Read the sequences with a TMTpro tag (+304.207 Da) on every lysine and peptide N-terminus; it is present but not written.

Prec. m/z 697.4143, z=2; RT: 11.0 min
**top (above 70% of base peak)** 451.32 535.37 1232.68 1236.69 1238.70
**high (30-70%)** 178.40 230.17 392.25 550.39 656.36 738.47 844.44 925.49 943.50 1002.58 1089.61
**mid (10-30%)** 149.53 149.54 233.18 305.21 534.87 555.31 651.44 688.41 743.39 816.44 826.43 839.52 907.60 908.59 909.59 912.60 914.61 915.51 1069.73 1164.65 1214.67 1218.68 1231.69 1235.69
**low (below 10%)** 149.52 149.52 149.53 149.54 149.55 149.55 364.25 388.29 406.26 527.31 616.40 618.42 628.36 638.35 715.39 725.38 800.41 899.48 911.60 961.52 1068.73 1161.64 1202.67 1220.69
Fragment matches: 451.32: y1 +K; 550.39: y2 +V; 651.44: y3 +T; 738.47: y4 +S; 839.52: y5 +T; 1002.58: y6 +Y; 392.25: b1 +S; 555.31: b2 +Y; 656.36: b3 +T; 743.39: b4 +S; 844.44: b5 +T; 943.50: b6 +V; 638.35: b3-H2O; 725.38: b4-H2O; 826.43: b5-H2O; 925.49: b6-H2O; 364.25: a1; 527.31: a2; 628.36: a3; 715.39: a4; 816.44: a5; 915.51: a6; 688.41: p-H2O^2; 305.21: tag ion
Top hit: SYTSTVK (very strong, 99%)
Theoretical neutral mass: 1392.8110 Da | Error: +2.2 ppm | Explained intensity: 41% | Backbone bonds with an ion: 6 of 6 | Species: Saccharomyces cerevisiae | Measured neutral mass: 1392.814 Da

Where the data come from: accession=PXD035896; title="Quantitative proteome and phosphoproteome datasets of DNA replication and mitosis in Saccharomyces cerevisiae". The sample material stems from Saccharomyces cerevisiae. Experimental condition: strain: W303; material: cells; genotype: wild type; medium: YEPD (yeast extract, peptone, glucose); method: TMT isobaric labelling. Proteolytic enzyme: trypsin. Fragmentation technique: HCD.